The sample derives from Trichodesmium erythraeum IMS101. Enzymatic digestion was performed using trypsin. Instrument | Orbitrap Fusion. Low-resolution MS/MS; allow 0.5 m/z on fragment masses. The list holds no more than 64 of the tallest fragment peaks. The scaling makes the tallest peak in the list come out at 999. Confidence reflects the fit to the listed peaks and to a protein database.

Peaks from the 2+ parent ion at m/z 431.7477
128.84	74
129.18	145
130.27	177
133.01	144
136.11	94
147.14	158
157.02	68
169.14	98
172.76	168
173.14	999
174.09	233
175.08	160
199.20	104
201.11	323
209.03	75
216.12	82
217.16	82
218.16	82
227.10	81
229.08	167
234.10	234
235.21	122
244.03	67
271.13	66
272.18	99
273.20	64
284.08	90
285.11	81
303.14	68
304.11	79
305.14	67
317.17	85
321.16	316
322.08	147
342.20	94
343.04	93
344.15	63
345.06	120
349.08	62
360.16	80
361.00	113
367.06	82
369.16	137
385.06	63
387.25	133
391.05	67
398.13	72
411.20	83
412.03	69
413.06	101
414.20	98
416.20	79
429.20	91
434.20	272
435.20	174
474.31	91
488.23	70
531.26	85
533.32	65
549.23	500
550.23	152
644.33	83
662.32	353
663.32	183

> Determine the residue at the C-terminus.
Lysine, i.e. K.

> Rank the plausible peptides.
SLIDLSSK
Posterior probability: 0.99

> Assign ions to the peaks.
y1 (147.14), a2 (173.14), b2 (201.11), y2-H2O (216.12), y2 (234.10), y3-H2O (303.14), y3-NH3 (304.11), y3 (321.16), b4-H2O (411.20), y4-H2O (416.20), b4 (429.20), y4 (434.20), y5-H2O (531.26), y5 (549.23), y5+i (550.23), y6-H2O (644.33), y6 (662.32), y6+i (663.32)

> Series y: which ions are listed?
y1, y2, y3, y4, y5 and y6.

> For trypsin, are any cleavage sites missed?
The peptide contains none.